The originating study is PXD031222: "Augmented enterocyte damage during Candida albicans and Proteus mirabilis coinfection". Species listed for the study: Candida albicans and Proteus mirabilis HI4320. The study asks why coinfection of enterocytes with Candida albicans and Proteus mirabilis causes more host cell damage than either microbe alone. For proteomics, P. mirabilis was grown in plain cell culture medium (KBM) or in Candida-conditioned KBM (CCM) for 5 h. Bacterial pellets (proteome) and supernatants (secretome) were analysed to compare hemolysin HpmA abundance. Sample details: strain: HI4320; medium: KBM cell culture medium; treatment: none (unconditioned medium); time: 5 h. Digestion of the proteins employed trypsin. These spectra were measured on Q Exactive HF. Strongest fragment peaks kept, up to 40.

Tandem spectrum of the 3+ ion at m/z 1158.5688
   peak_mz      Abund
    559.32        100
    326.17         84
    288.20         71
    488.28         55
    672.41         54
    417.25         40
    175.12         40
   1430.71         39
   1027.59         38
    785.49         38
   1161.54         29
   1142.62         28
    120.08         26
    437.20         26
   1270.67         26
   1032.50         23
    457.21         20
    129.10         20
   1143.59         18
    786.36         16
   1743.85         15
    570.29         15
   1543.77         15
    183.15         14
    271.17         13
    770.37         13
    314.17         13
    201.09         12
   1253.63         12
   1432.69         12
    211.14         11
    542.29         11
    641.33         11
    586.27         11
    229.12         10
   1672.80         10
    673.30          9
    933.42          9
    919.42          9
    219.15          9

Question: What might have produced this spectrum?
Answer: IKDNDAEFVEPLDMLAELC(cam)QDNQLLAAELR
Confidence in the match: firm

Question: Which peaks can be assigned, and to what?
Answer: 120.08: immonium F | 175.12: y1 | 183.15: int(PL-CO) | 201.09: int(AE) | 211.14: int(PL) | 229.12: int(VE) | 271.17: y2-NH3 | 288.20: y2 | 314.17: int(LAE) | 326.17: int(VEP) | 417.25: y3 | 457.21: int(PLDM) | 488.28: y4 | 542.29: y5-NH3 | 559.32: y5 | 570.29: int(PLDML) | 586.27: b5 | 641.33: int(PLDMLA) | 672.41: y6 | 785.49: y7 | 786.36: b7 | 933.42: b8 | 1027.59: y9 | 1032.50: b9 | 1142.62: y10 | 1161.54: b10 | 1253.63: y11-NH3 | 1270.67: y11 | 1430.71: y12 | 1543.77: y13 | 1672.80: y14 | 1743.85: y15